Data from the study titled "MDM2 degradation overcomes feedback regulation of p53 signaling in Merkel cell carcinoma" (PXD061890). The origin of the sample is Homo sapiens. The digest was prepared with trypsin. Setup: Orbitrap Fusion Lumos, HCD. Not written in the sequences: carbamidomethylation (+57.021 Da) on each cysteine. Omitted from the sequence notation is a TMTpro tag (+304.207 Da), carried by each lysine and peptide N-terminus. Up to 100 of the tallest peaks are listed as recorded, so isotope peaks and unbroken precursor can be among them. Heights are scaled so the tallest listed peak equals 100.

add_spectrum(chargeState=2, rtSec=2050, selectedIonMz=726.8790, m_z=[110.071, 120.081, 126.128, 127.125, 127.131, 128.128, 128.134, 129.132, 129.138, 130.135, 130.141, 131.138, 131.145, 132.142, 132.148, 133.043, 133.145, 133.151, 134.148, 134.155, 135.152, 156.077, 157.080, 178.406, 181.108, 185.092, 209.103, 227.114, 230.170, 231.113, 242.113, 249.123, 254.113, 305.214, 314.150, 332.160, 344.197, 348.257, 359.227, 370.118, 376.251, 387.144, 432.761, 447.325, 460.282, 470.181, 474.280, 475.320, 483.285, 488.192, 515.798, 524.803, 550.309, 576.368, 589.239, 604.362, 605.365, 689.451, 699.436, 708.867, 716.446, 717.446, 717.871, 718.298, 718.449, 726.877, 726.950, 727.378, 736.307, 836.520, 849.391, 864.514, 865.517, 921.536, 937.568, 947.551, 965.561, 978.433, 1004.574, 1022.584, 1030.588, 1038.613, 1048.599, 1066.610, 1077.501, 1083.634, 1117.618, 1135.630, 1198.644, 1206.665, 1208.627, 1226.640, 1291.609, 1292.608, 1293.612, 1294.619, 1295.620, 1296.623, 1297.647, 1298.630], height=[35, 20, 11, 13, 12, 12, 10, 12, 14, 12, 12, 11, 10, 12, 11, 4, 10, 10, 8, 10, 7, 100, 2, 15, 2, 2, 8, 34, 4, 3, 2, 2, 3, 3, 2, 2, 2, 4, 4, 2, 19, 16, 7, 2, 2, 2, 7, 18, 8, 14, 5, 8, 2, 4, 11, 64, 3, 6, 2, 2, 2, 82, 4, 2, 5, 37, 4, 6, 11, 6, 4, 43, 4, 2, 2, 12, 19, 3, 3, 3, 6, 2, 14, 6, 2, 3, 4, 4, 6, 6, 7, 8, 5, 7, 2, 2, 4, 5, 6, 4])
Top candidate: AVEIFTTCAH (prob. 99%)
Modified residues: only the fixed ones
Theoretical neutral mass: 1451.7403 Da
Precursor mass error: +2.1 ppm
Bond coverage: 9 of 9
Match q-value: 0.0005
From protein: Importin-9 (IPO9, Q96P70)
Precursor neutral mass: 1451.743 Da
Ion assignments:
  156.08 y1
  227.11 y2
  387.14 y3
  488.19 y4
  589.24 y5
  736.31 y6
  849.39 y7
  978.43 y8
  1077.50 y9
  376.25 b1
  475.32 b2
  604.36 b3
  717.45 b4
  864.51 b5
  965.56 b6
  1066.61 b7
  1226.64 b8
  209.10 y2-H2O
  470.18 y4-H2O
  718.30 y6-H2O
  699.44 b4-H2O
  947.55 b6-H2O
  1048.60 b7-H2O
  1208.63 b8-H2O
  348.26 a1
  447.33 a2
  576.37 a3
  689.45 a4
  836.52 a5
  937.57 a6
  1038.61 a7
  1198.64 a8
  717.87 p-H2O++
  726.88 p++
  231.11 int. FT-H2O
  249.12 int. FT
  110.07 immonium H
  120.08 immonium F
  133.04 immonium C(cam)
  305.21 intact tag
  126.13 reporter
  127.13 reporter
  127.13 reporter
  128.13 reporter
  128.13 reporter
  129.13 reporter
  129.14 reporter
  130.14 reporter
  130.14 reporter
  131.14 reporter
  131.15 reporter
  132.14 reporter
  132.15 reporter
  133.15 reporter
  133.15 reporter
  134.15 reporter
  134.16 reporter
  135.15 reporter
  157.08 y1 M+1
  605.37 b3 M+1
  718.45 b4 M+1
  727.38 p++ M+1
  865.52 b5 M+1